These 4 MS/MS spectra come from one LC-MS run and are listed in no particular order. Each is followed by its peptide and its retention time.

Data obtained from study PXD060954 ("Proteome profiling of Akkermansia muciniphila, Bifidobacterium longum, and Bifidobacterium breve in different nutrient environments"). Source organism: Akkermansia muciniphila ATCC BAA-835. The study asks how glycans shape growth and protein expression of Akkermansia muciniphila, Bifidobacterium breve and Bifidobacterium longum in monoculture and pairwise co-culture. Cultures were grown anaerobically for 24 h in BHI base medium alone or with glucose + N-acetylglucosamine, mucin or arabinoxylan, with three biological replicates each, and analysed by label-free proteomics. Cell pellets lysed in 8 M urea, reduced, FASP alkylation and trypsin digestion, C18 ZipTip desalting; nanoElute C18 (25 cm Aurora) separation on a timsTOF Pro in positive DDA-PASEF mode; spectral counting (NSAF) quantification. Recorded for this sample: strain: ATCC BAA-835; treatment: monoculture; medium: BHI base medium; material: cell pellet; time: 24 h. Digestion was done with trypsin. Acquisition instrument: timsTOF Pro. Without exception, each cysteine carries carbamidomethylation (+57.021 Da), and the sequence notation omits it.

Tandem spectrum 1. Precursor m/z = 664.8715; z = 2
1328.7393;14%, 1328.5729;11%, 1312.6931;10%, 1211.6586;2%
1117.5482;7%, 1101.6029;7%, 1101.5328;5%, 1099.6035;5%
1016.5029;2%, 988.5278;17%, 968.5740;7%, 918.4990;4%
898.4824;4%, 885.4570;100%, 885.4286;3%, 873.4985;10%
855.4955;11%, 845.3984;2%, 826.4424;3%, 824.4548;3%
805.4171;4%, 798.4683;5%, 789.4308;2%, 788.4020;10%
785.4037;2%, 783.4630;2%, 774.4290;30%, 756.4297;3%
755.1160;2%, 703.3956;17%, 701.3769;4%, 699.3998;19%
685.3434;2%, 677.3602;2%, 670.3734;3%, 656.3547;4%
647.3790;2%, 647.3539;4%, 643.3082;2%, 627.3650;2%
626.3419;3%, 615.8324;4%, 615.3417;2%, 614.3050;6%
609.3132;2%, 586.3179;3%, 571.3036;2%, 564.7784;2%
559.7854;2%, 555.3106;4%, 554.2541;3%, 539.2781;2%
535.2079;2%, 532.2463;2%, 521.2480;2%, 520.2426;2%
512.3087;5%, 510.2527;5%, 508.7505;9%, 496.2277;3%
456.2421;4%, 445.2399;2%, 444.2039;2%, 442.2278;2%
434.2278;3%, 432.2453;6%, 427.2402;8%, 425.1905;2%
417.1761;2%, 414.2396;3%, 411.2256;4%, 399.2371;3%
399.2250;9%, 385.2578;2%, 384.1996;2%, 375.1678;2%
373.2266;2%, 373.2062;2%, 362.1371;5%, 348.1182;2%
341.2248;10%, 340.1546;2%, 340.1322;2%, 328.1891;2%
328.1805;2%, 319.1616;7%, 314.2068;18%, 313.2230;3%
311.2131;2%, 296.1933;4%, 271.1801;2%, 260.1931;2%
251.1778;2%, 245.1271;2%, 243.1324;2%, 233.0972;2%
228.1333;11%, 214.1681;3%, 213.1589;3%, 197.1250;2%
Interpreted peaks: y3 +N[Deamidated]GK 319.1616 | y4 +L 432.2453 | y7 +GTL 703.3956 | y8 +A 774.4290 | y9 +V 873.4985 | y10 +D 988.5278 | y11 +I 1101.6029 | y12++ +Q 615.3417 | b2 +VQ 228.1333 | b3 +I 341.2248 | b4 +D 456.2421 | b5 +V 555.3106 | b6 +A 626.3419 | y8-H2O 756.4297 | y9-H2O 855.4955 | y12-H2O 1211.6586 | b6-NH3 609.3132 | a3 313.2230 | prec-NH3++ 656.3547 | prec 1328.7393 | int(IDVA) 399.2250
Best hit: VQIDVAGTLLN[Deamidated]GK 95%
Retention time: 19.2 min

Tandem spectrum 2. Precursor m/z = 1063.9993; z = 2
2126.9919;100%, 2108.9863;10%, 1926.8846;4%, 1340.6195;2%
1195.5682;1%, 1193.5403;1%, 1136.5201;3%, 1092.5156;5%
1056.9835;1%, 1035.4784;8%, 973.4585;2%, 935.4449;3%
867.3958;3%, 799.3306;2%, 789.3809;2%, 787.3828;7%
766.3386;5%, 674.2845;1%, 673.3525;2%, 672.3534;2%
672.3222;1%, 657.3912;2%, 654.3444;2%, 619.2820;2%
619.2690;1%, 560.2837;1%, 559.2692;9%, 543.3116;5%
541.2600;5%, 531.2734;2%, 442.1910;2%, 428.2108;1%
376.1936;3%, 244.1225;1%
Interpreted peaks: y3 +NSR 376.1936 | y5 +QD 619.2820 | y6 +F 766.3386 | y7 +T 867.3958 | y9 +PA 1035.4784 | y10 +T 1136.5201 | y11 +G 1193.5403 | y12 +F 1340.6195 | y18 1926.8846 | b6 559.2692 | b7 +L 672.3534 | b8 +D 787.3828 | b11 +FGT 1092.5156 | b5-H2O 442.1910 | b6-H2O 541.2600 | b7-H2O 654.3444 | b10-H2O 973.4585 | a6 531.2734 | prec 2126.9919
Best hit: LSDGSVLDFGTPATFQDNSR 99%
Retention time: 20.4 min

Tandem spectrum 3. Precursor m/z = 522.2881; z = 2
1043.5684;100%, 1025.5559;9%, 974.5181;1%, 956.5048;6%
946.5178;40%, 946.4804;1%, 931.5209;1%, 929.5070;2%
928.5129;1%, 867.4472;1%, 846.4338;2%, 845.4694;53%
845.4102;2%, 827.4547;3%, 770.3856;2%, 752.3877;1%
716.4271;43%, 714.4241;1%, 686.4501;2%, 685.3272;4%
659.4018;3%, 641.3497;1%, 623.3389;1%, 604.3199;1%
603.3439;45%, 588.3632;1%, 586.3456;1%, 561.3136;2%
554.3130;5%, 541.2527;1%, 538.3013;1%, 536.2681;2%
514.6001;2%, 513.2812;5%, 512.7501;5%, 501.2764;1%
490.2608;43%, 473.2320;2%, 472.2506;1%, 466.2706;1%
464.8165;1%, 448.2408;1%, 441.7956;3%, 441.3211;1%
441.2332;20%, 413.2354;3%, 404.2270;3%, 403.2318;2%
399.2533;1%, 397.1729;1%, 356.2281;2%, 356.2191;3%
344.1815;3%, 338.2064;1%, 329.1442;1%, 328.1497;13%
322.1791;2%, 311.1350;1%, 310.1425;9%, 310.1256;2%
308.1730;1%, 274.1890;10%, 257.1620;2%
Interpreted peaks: y2 +VR 274.1890 | y3 +E 403.2318 | y4 +S 490.2608 | y5 +I 603.3439 | y6 +L 716.4271 | y7 +E 845.4694 | y8 +T 946.5178 | b3 +PTE 328.1497 | b4 +L 441.2332 | b5 +I 554.3130 | b6 +S 641.3497 | b7 +E 770.3856 | y2-NH3 257.1620 | y4-H2O 472.2506 | y4-NH3 473.2320 | y7-H2O 827.4547 | y8-H2O 928.5129 | b3-H2O 310.1425 | b6-H2O 623.3389 | b7-H2O 752.3877 | a4 413.2354 | prec-H2O++ 513.2812 | prec 1043.5684 | int(ELI-H2O) 338.2064 | int(TEL) 344.1815 | int(ELI) 356.2191
Best hit: PTELISEVR 99%
Retention time: 20.2 min

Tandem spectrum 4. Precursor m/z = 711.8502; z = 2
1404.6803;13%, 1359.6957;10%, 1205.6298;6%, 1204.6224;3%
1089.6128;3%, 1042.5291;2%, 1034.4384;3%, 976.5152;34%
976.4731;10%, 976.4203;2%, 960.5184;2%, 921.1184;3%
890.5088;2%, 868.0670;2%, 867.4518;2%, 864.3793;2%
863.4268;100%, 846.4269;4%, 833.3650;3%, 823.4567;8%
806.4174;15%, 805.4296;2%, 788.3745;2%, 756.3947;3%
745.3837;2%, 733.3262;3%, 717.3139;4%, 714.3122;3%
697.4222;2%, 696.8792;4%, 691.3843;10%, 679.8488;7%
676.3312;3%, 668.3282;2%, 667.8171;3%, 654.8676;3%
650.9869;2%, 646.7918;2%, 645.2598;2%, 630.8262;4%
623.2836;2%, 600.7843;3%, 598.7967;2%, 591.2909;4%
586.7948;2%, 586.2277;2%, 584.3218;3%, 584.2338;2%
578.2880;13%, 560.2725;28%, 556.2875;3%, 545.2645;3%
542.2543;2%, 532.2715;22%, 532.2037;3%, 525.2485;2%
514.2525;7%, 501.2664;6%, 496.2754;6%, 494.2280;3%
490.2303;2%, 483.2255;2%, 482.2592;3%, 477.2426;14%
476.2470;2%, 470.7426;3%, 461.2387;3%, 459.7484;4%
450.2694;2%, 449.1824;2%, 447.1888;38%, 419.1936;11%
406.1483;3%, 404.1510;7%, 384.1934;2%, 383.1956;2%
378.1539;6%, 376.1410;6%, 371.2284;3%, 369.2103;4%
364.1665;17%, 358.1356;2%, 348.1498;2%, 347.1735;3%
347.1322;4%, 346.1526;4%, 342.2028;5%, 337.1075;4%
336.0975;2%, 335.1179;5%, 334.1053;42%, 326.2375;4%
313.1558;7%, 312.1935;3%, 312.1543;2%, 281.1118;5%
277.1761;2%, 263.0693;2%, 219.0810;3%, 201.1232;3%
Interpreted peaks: y3 +CGK 364.1665 | y4 +L 477.2426 | y5 +T 578.2880 | y6 +L 691.3843 | y7 +D 806.4174 | y8 +G 863.4268 | y9 +I 976.5152 | y10 +L 1089.6128 | y11 +D 1204.6224 | y12++ +M[Oxidation] 676.3312 | b2 +AM[Oxidation] 219.0810 | b3 +D 334.1053 | b4 +L 447.1888 | b5 +I 560.2725 | y3-H2O 346.1526 | y3-NH3 347.1322 | y12-NH3++ 667.8171 | b5-CH4SO 496.2754 | b5-H2O 542.2543 | b7-CH4SO 668.3282 | b7-H2O 714.3122 | a4 419.1936 | prec-CH4SO++ 679.8488 | int(M[Oxidation]D) 263.0693 | int(DLI) 342.2028
Best hit: AM[Oxidation]DLIGDLTLCGK 99%
Retention time: 20.2 min